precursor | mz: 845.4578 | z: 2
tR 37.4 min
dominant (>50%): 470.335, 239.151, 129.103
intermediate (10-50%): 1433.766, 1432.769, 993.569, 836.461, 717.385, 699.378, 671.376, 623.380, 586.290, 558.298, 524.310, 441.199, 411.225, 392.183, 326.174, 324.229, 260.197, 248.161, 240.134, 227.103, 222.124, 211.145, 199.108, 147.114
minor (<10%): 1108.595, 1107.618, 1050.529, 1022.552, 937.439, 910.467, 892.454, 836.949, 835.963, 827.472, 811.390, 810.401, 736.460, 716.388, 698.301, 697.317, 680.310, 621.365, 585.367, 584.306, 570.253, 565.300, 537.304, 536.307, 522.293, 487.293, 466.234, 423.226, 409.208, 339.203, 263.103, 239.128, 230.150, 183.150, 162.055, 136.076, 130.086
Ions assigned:
| m/z | ion |
|---|---|
| 147.114 | y_1 |
| 248.161 | y_2 |
| 411.225 | y_3 |
| 524.310 | y_4 |
| 623.380 | y_5 |
| 736.460 | y_6 |
| 993.569 | y_8 |
| 1108.595 | y_9 |
| 1433.766 | y_12 |
| 717.385 | y_12++ |
| 129.103 | y_1-H2O |
| 130.086 | y_1-NH3 |
| 230.150 | y_2-H2O |
| 239.151 | b_2-H2O |
| 240.134 | b_2-NH3 |
| 466.234 | b_4-NH3 |
| 565.300 | b_5-NH3 |
| 937.439 | b_8-NH3 |
| 1050.529 | b_9-NH3 |
| 836.461 | precursor-H2O++ |
| 836.949 | precursor-NH3++ |
| 326.174 | int. PEV |
| 441.199 | int. PEVD |
| 698.301 | int. PEVDQ[Deamidated]Q |
| 136.076 | Imm-Y |
Peptide call: QKPEVDQ[Deamidated]QIVIYTK
Conf.: about even
Other candidates: QKPEVDQQ[Deamidated]IVIYTK (about even)
The peaks do not settle the modification site.
Precursor neutral mass: 1688.901 Da

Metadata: Species sampled: Homo sapiens. Protease: trypsin. The peptide ions were fragmented by HCD.